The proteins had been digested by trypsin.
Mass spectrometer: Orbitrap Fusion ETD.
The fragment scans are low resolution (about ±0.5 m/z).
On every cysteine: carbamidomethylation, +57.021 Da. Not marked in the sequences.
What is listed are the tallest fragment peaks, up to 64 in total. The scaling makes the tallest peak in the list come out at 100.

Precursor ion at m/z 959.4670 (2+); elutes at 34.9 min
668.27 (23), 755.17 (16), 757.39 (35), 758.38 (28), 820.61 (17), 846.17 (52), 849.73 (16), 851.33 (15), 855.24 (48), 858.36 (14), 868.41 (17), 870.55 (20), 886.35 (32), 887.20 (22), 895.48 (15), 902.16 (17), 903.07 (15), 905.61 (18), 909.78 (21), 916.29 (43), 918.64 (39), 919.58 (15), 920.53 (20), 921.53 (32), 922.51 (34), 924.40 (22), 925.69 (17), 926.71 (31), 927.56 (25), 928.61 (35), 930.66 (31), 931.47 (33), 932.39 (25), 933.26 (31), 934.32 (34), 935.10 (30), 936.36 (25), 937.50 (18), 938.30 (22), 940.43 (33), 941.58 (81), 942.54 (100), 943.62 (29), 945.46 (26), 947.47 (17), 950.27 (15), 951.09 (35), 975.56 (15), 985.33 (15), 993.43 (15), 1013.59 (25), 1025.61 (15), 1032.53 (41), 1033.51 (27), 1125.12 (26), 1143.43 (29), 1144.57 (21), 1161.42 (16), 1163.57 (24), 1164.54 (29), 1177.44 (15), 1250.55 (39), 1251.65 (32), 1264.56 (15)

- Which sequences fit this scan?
  1) NISSEHSMSSTPLTIGEK, 0.99

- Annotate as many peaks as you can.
  b6 = 668.27, b7 = 755.17, y7 = 757.39, y16^2+ = 846.17, y8 or a8 = 858.36, b8-H2O = 868.41, b8 = 886.35, b8 isotope = 887.20, y9 = 945.46, y10 = 1032.53, y10 isotope = 1033.51, b11-H2O = 1143.43, b11-H2O isotope = 1144.57, b11 = 1161.42, y11 = 1163.57, y12 = 1250.55, y12 isotope = 1251.65

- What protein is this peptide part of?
  Bone morphogenetic protein receptor type-2 (Bmpr2, O35607), residues 565 to 582.

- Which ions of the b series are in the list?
  b6, b7, b8 and b11.